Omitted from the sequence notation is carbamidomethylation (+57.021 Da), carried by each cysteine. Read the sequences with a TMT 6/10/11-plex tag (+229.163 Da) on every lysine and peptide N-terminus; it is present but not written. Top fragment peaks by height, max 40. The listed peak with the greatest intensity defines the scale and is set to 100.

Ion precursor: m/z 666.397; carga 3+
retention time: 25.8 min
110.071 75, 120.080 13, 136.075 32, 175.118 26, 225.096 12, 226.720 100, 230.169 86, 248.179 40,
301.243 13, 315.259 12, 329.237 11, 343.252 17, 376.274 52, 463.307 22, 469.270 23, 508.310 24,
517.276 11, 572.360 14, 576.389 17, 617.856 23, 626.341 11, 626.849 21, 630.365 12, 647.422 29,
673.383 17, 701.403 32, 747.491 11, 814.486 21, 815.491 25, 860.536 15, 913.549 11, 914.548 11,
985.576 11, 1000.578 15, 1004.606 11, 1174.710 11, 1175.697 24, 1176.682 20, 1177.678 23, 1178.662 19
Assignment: IETQLVSHNVALSK - 99%
Mods: only the fixed ones
Chemical formula: C83[13C]8H155N21[15N]2O26
Bonds covered: 11 of 13
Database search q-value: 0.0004
Measured neutral mass: 1996.169 Da
Order not shown by the fragments: E2-Q4
Matched peaks: 110.071: immonium H; 230.169: cleaved tag; 315.259: a1+; 343.252: b1+; 376.274: y1+; 463.307: y2+; 576.389: y3+; 626.341: b9++; 647.422: y4+; 701.403: b4+; 814.486: b5+; 860.536: y6+; 913.549: b6+; 914.548: b6+ M+1; 1000.578: b7+

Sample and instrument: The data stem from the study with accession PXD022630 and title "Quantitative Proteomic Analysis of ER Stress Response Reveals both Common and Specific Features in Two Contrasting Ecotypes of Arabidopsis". Organism of origin: Arabidopsis thaliana. Conditions of this sample: material: whole seedlings. The proteins underwent trypsin digestion. Fragmentation was carried out by HCD, with Q Exactive as the instrument.